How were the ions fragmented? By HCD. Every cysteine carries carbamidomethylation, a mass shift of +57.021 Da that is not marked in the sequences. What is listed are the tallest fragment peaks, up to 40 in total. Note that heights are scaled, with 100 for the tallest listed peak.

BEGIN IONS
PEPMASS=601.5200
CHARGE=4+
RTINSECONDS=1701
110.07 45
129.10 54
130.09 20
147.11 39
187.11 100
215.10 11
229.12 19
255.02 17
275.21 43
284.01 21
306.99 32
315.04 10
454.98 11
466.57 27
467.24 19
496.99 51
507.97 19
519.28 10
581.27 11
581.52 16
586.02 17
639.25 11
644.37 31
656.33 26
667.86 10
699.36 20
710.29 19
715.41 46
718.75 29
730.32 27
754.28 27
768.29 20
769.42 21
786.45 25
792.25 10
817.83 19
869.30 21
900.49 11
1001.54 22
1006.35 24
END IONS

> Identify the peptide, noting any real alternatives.
- DVGDHDDDHPGM(+15.99)EVVLHEDKK	very strong

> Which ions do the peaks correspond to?
147.11: y1
275.21: y2
519.28: y4
656.33: y5
769.42: y6
699.36: y12++
466.57: y12+++
730.32: y19+++
215.10: b2
869.30: b8
1006.35: b9
718.75: b13++
768.29: b14++
817.83: b15++
710.29: b19+++
129.10: y1-H2O
130.09: y1-NH3
187.11: a2
229.12: internal EV
110.07: Imm-H

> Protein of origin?
116 kDa U5 small nuclear ribonucleoprotein component (EFTUD2, Q15029), residues 44 to 64.

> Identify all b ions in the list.
b2, b8, b9, b13, b14, b15 and b19.

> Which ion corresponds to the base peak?
At m/z 187.11 the ion is a2, which denotes the first 2 residues (DV), charge 1+, minus CO.